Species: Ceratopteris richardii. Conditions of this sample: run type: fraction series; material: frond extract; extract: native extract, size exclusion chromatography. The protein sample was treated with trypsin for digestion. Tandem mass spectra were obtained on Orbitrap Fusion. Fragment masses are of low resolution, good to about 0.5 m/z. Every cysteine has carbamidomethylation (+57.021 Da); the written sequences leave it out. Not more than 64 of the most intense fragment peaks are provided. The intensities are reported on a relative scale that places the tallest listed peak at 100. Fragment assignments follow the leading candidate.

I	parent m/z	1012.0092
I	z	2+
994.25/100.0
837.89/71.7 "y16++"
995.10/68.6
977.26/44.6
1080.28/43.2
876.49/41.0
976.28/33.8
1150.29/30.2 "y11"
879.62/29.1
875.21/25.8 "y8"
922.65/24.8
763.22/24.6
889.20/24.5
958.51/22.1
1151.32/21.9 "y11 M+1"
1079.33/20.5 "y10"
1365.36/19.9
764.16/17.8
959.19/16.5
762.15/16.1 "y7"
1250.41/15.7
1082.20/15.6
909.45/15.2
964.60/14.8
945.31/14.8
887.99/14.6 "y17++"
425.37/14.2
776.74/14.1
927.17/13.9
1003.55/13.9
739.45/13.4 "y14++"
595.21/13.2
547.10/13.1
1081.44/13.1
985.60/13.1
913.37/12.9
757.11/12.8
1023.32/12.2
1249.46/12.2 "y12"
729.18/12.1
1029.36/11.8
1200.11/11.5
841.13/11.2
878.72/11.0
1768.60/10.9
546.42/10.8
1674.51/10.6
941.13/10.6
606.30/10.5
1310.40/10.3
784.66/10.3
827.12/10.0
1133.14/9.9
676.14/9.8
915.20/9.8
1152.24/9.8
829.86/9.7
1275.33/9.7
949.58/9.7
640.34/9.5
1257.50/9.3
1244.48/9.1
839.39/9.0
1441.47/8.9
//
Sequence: TFTPVIDVAGFLSEGQEGR [strong]
Mods: none
Molecular formula: C90H139N23O30
Calculated monoisotopic mass: 2022.0058 Da
Error: -1.0 ppm
Cleavages seen: 8 of 18
Protein's organism: Ceratopteris richardii
Measured neutral mass: 2022.004 Da
Order taken from the database: T1-F2, P4-V5, I6-D7, G10-F11, S13-R19